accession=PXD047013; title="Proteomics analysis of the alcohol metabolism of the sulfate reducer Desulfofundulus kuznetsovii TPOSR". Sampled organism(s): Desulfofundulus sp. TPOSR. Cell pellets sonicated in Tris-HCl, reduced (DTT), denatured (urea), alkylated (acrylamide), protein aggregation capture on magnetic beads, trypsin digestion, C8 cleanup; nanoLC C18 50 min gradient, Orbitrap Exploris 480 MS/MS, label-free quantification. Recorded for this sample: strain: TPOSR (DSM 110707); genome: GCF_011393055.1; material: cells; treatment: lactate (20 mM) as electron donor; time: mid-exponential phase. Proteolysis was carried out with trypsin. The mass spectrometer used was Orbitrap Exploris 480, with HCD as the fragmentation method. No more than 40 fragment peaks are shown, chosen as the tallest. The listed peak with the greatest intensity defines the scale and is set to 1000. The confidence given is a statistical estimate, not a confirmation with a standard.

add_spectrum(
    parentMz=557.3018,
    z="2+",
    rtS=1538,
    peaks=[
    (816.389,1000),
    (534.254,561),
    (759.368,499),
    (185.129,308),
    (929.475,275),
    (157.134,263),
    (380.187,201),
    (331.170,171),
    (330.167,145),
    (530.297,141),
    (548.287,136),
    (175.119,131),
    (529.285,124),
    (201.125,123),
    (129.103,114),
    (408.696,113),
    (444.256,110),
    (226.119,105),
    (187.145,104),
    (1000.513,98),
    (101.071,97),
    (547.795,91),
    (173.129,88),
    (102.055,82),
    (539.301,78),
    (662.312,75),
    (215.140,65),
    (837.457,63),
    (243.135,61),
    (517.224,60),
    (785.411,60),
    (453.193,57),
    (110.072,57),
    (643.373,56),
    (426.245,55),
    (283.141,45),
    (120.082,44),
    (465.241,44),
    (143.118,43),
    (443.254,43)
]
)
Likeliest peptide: LAIGPQPMMR
Conf.: very strong
Mods: none | Calculated mass: 1112.5835 Da | Intensity explained: 65% | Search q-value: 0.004 | Specificity: one end was not made by the enzyme | Order taken from the database: P7-M9
Peaks accounted for: 101.071 (immonium Q), 157.134 (a2+), 175.119 (y1+), 185.129 (b2+), 226.119 (internal-PQ), 283.141 (internal-GPQ), 380.187 (y6++), 408.696 (y7++), 465.241 (y8++), 517.224 (y4-NH3+), 534.254 (y4+), 662.312 (y5+), 759.368 (y6+), 816.389 (y7+), 929.475 (y8+), 1000.513 (y9+)